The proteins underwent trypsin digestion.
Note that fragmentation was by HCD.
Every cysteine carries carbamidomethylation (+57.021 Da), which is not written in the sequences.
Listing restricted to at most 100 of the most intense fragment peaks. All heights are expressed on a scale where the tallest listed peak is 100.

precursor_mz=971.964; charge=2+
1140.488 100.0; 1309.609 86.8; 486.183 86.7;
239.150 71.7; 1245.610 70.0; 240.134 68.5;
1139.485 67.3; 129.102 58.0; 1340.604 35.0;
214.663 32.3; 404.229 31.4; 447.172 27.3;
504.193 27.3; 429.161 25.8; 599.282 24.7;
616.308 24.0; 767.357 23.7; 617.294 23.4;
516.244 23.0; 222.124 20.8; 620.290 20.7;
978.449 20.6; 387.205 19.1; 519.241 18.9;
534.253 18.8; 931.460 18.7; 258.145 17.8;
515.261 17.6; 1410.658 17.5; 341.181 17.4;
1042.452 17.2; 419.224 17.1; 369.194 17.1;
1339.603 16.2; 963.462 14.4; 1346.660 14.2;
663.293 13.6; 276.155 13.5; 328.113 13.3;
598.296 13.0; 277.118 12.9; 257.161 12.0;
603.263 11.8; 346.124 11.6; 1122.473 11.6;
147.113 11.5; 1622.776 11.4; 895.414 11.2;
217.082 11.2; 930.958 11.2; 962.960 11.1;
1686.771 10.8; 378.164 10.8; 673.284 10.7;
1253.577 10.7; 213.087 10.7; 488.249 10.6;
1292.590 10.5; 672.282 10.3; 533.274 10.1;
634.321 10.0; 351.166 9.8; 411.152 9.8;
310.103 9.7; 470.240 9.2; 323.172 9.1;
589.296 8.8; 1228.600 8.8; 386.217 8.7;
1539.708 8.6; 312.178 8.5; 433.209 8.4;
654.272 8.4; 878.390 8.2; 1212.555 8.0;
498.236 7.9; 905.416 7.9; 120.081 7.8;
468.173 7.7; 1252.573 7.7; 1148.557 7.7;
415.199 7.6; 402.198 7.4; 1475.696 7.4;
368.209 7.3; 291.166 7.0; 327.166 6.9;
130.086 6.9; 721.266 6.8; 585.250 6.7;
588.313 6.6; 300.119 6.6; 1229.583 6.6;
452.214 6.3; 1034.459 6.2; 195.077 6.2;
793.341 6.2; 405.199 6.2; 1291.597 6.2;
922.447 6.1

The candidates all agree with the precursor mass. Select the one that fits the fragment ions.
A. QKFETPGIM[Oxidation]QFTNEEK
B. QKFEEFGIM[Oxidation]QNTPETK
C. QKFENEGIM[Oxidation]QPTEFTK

Option A.

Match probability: 99%
Peaks accounted for:
m/z 120.081: immonium F
m/z 129.102: y1-H2O
m/z 130.086: y1-NH3
m/z 147.113: y1
m/z 239.150: b2-H2O
m/z 240.134: b2-NH3
m/z 257.161: b2
m/z 258.145: y2-H2O
m/z 276.155: y2
m/z 378.164: int. FET
m/z 386.217: b3-H2O
m/z 387.205: b3-NH3
m/z 404.229: b3
m/z 405.199: y3
m/z 415.199: int. PGIM[Oxidation]
m/z 515.261: b4-H2O
m/z 516.244: b4-NH3
m/z 519.241: y4
m/z 533.274: b4
m/z 603.263: y5-NH3
m/z 616.308: b5-H2O
m/z 617.294: b5-NH3
m/z 620.290: y5
m/z 634.321: b5
m/z 767.357: y6
m/z 878.390: y7-NH3
m/z 895.414: y7
m/z 962.960: p-H2O^2+
m/z 963.462: p-H2O^2+ isotope
m/z 978.449: y8-CH4SO
m/z 1042.452: y8
m/z 1148.557: y10-CH4SO
m/z 1212.555: y10
m/z 1245.610: y11-CH4SO
m/z 1291.597: y11-H2O
m/z 1292.590: y11-NH3
m/z 1309.609: y11
m/z 1346.660: y12-CH4SO
m/z 1410.658: y12
m/z 1475.696: y13-CH4SO
m/z 1539.708: y13
m/z 1622.776: y14-CH4SO
m/z 1686.771: y14